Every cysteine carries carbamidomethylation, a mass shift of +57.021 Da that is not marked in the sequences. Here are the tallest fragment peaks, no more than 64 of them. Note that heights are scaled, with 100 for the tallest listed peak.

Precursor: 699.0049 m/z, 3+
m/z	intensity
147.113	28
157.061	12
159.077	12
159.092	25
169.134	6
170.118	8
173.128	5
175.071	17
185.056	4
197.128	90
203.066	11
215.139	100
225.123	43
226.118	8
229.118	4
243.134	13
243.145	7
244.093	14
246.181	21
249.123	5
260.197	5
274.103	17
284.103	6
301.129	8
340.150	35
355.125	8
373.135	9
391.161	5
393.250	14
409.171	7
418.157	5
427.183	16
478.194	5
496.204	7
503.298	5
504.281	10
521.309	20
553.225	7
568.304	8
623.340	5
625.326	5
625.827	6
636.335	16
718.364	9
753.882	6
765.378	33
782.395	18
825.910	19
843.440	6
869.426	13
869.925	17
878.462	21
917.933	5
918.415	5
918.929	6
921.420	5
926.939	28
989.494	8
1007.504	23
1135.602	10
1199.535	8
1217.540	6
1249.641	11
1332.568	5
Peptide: EIDSSGAWNKEIEDQFVK [confident, 99%]
Chemical formula: C92H139N23O33
Monoisotopic mass: 2093.9906 Da
Mass error: +1.1 ppm
Cleavages seen: 16 of 17
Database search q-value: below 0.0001
Species: Aliivibrio salmonicida
Order taken from the database: E1-I2
Matched peaks:
147.113	28	y1+
157.061	12	SS-H2O internal
159.077	12	unassigned
159.092	25	immonium W
169.134	6	unassigned
170.118	8	unassigned
173.128	5	unassigned
175.071	17	SS internal
185.056	4	DS-H2O internal
197.128	90	y3++
203.066	11	DS internal
215.139	100	a2+
225.123	43	b2-H2O+
226.118	8	unassigned
229.118	4	ID internal
243.134	13	b2+
243.145	7	NK internal
244.093	14	DQ internal
246.181	21	y2+
249.123	5	unassigned
260.197	5	unassigned
274.103	17	unassigned
284.103	6	unassigned
301.129	8	WN internal
340.150	35	b3-H2O+
355.125	8	EDQ-H2O internal
373.135	9	EDQ internal
391.161	5	DQF internal
393.250	14	y3+
409.171	7	unassigned
418.157	5	unassigned
427.183	16	b4-H2O+
478.194	5	unassigned
496.204	7	unassigned
503.298	5	y4-H2O+
504.281	10	y4-NH3+
521.309	20	y4+
553.225	7	unassigned
568.304	8	y9++
623.340	5	unassigned
625.326	5	y10++
625.827	6	y10++ isotope
636.335	16	y5+
718.364	9	y11++
753.882	6	y12++
765.378	33	y6+
782.395	18	y13++
825.910	19	y14++
843.440	6	unassigned
869.426	13	y15++
869.925	17	y15++ isotope
878.462	21	y7+
917.933	5	y16-H2O++
918.415	5	unassigned
918.929	6	unassigned
921.420	5	unassigned
926.939	28	y16++
989.494	8	y8-H2O+
1007.504	23	y8+
1135.602	10	y9+
1199.535	8	b11-H2O+
1217.540	6	b11+
1249.641	11	y10+
1332.568	5	unassigned

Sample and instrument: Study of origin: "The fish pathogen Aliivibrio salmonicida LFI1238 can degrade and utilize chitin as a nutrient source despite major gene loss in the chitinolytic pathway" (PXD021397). Biological source: Aliivibrio salmonicida LFI1238. Enzymatic digestion was performed using trypsin. Measured on Q Exactive (HCD).